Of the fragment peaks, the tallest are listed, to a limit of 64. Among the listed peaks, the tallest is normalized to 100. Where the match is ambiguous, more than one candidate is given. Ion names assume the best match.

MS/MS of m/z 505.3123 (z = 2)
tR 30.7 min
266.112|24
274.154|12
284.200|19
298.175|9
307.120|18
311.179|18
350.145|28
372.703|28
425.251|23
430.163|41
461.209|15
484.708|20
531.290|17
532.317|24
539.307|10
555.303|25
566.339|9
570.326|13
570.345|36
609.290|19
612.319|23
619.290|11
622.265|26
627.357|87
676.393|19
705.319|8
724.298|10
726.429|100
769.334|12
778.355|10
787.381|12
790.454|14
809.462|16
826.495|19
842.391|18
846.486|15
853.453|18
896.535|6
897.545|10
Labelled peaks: y6+ = 570.35, y7+ = 627.36, y8+ = 726.43, y10+ = 896.54, b3+ = 284.20
Match: LAVVGLGPGAR (90%)
Calculated monoisotopic mass: 1008.6080 Da; Precursor mass error: +2.0 ppm; Intensity explained: 30%; Backbone bonds with an ion: 4 of 10; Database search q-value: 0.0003

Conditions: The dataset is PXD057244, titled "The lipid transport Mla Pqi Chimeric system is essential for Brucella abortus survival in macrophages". The material is from Brucella abortus. Recorded for this sample: material: cell lysate; extract: Strep-tag affinity pull-down of MpcA (MagStrep XT beads). Cleaved with trypsin. Instrument for these spectra: timsTOF Pro.